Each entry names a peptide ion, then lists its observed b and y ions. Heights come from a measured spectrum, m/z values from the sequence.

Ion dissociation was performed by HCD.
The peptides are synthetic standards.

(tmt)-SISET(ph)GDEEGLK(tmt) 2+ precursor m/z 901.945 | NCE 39
317.202|110 (b1+)
376.276|1000 (y1+)
430.286|70 (b2+)
489.360|180 (y2+)
517.318|20 (b3+)
546.381|660 (y3+)
675.424|280 (y4+)
804.466|440 (y5+)
976.515|270 (y7+)
999.423|40 (b7+)

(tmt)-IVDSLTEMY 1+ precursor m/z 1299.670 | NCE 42
343.254|600 (b1+)
442.323|210 (b2+)
557.350|1000 (b3+)
644.382|340 (b4+)
757.466|90 (b5+)
858.513|40 (b6+)

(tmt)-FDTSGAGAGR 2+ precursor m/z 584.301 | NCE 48
175.119|1000 (y1+)
232.140|190 (y2+)
360.199|190 (y4+)
377.239|170 (b1+)
488.258|130 (y6+)
492.266|670 (b2+)
575.290|190 (y7+)
593.313|180 (b3+)
676.337|750 (y8+)
680.345|180 (b4+)
737.367|620 (b5+)
808.404|360 (b6+)
865.425|270 (b7+)

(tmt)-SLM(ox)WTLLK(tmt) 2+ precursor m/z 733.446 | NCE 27
317.202|320 (b1+)
376.276|1000 (y1+)
430.286|540 (b2+)
489.360|590 (y2+)
577.322|380 (b3+)
602.444|330 (y3+)
703.492|560 (y4+)
763.401|330 (b4+)
864.449|130 (b5+)
889.571|340 (y5+)
977.533|230 (b6+)
1036.606|160 (y6+)
1090.617|300 (b7+)
1149.690|90 (y7+)

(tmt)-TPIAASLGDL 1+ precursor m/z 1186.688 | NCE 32
247.129|10 (y2+)
304.150|20 (y3+)
331.218|1000 (b1+)
417.234|30 (y4+)
428.271|30 (b2+)
504.266|40 (y5+)
541.355|530 (b3+)
575.304|30 (y6+)
612.392|790 (b4+)
646.341|30 (y7+)
683.429|680 (b5+)
770.461|590 (b6+)
856.477|210 (y9+)
883.545|270 (b7+)
940.567|140 (b8+)
1055.593|360 (b9+)

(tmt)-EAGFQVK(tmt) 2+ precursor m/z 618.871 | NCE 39
359.213|910 (b1+)
376.276|1000 (y1+)
430.250|330 (b2+)
475.344|470 (y2+)
487.271|390 (b3+)
603.403|300 (y3+)
634.340|420 (b4+)
750.471|140 (y4+)
762.398|790 (b5+)
807.493|350 (y5+)
861.467|300 (b6+)
878.530|490 (y6+)

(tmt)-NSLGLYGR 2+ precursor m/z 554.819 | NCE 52
175.119|960 (y1+)
232.140|240 (y2+)
344.213|640 (b1+)
395.204|140 (y3+)
431.245|1000 (b2+)
508.288|40 (y4+)
544.329|420 (b3+)
565.309|110 (y5+)
601.351|900 (b4+)
678.393|40 (y6+)
714.435|60 (b5+)
765.425|40 (y7+)

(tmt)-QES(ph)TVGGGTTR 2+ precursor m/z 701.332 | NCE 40
175.119|1000 (y1+)
276.167|180 (y2+)
358.229|750 (b1+)
487.271|630 (b2+)
491.257|150 (y5+)
548.279|430 (y6+)
647.347|250 (y7+)
748.395|350 (y8+)

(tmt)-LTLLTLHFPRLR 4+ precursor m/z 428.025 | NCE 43
175.119|260 (y1+)
271.182|80 (y4++)
275.833|20 (y6+++)
288.203|70 (y2+)
343.254|870 (b1+)
344.716|80 (y5++)
413.246|140 (y6++)
444.302|1000 (b2+)
469.788|40 (y7++)
520.312|60 (y8++)
541.357|180 (y4+)
557.386|290 (b3+)
688.425|90 (y5+)
825.484|30 (y6+)